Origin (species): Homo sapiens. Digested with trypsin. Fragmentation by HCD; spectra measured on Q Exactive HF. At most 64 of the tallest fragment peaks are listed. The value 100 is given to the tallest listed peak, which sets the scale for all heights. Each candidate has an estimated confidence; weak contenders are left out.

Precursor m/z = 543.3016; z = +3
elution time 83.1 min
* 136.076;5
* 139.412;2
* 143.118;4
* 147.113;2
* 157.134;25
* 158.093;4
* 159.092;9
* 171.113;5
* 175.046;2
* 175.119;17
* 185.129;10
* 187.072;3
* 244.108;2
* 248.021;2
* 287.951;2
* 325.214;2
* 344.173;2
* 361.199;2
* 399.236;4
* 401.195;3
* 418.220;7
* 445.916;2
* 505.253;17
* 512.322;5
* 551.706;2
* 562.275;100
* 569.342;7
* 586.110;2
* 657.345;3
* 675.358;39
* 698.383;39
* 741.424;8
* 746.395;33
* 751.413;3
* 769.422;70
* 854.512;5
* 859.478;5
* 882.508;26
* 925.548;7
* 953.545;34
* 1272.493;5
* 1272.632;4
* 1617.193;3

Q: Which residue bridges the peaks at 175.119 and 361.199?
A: It works out to 186.080, which fits tryptophan (W) (residue mass 186.079).

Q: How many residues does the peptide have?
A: It contains 15 residues.

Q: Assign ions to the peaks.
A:
y1 +R: 175.12
y2 +W: 361.20
y3 +G: 418.22
y4 +S: 505.25
y5 +G: 562.28
y6 +L: 675.36
y7 +A: 746.40
y8 +L: 859.48
b3 +RLE: 399.24
b4 +L: 512.32
b5 +G: 569.34
b6 +E: 698.38
b7 +A: 769.42
b8 +L: 882.51
b9 +A: 953.55
y1-NH3: 158.09
y2-NH3: 344.17
y3-NH3: 401.20
y6-H2O: 657.35
b7-H2O: 751.41
a7: 741.42
a8: 854.51
a9: 925.55
internal LG-CO: 143.12
internal AL-CO: 157.13
internal LG: 171.11
internal AL: 185.13
internal GE: 187.07
internal GW: 244.11
W immonium: 159.09

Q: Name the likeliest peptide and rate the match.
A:
1. RLELGEALALGSGWR (prob. 0.99)